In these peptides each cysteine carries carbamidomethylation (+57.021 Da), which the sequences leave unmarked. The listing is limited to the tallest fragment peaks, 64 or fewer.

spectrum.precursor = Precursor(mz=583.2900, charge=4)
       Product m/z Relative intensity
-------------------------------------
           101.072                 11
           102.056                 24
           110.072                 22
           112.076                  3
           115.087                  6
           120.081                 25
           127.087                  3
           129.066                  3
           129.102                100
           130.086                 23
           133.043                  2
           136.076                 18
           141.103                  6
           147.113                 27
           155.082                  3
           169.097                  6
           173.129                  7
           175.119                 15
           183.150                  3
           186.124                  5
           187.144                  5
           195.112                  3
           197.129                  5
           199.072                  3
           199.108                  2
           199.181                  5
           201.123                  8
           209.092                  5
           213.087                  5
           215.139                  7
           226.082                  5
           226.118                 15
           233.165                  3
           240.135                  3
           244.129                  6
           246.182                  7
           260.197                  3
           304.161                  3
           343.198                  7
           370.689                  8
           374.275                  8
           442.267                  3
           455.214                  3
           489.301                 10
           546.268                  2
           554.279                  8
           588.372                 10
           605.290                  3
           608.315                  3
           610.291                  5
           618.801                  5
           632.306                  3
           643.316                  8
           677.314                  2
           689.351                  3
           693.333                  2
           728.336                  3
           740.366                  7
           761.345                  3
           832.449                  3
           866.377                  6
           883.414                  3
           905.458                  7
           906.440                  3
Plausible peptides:
1. KNNHQEDKIEFDNEVDKVK with an M+1 precursor | uncertain, 50%
2. KNNHQEDKIEFDN[+0.9840]EVDKVK | outside chance, 35%
The 1 Da shift has two readings: isotope or deamidation.
From protein: Receptor-type tyrosine-protein phosphatase C (PTPRC, P08575)
Precursor neutral mass: 2329.131 Da (M+1 peak)
Fragment ions for the first candidate: 147.11 [y1], 246.18 [y2], 374.28 [y3], 489.30 [y4], 588.37 [y5], 866.38 [b7], 554.28 [b9++], 618.80 [b10++], 129.10 [y1-H2O], 130.09 [y1-NH3], 226.12 [b2-NH3], 610.29 [b10-NH3++], 343.20 [int VDK], 442.27 [int VDKV], 101.07 [imm Q], 102.06 [imm E], 110.07 [imm H], 120.08 [imm F]

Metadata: The origin of the sample is Homo sapiens. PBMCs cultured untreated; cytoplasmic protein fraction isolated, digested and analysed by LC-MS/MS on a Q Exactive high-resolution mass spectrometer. Peptides were produced with trypsin as the protease. MS/MS fragmentation: HCD.